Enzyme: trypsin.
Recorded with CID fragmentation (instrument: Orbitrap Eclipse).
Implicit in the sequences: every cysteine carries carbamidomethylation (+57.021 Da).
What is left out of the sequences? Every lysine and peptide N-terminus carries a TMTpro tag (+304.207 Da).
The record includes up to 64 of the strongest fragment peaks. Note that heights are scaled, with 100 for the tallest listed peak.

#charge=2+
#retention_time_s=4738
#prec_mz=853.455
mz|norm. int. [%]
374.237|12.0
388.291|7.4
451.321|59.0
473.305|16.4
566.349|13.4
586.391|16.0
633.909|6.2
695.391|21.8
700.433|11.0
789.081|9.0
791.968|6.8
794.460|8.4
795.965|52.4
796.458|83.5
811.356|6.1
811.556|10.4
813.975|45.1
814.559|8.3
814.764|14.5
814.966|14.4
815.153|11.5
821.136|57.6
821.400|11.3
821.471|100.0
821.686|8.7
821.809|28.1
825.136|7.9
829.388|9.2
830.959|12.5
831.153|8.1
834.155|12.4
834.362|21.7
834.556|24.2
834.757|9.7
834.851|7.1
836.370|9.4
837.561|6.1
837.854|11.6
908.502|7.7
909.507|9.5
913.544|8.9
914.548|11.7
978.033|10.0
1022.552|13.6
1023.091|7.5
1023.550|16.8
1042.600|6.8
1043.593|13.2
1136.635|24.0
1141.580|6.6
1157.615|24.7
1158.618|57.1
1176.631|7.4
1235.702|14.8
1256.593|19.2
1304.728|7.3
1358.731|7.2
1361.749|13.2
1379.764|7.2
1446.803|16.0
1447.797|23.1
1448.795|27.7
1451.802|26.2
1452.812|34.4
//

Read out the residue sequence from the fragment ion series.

Charge 2+ and m/z 853.455 put the neutral mass of the precursor at 1704.895 Da.

y series, read from the C-terminus, beginning at water plus a proton (19.018):
y1 451.321: +432.303 = K(+304.21)
y2 566.349: +115.028 = D
y3 695.391: +129.042 = E
y4 794.460: +99.069 = V
y5 908.502: +114.042 = N
y6 1022.552: +114.050 = N
Between the last y ion and the whole peptide (MH+): 683.35 = a stretch that the mass alone does not identify

Sequence with mass gaps: [683.35 Da]NNVEDK.

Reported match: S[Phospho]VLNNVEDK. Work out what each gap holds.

- [TMTpro]-S[Phospho]VL: calculated 683.358, observed 683.35
Its calculated mass is 1704.894 Da, and the precursor gives 1704.895.

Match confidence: firm, 99%
Ion assignments:
ion	m/z
y1	451.321
y2	566.349
y3	695.391
y4	794.460
y5	908.502
y6	1022.552
b2-H3PO4	473.305
b3-H3PO4	586.391
b4-H3PO4	700.433
b6-H3PO4	913.544
b8-H3PO4	1157.615
y6 M+1	1023.550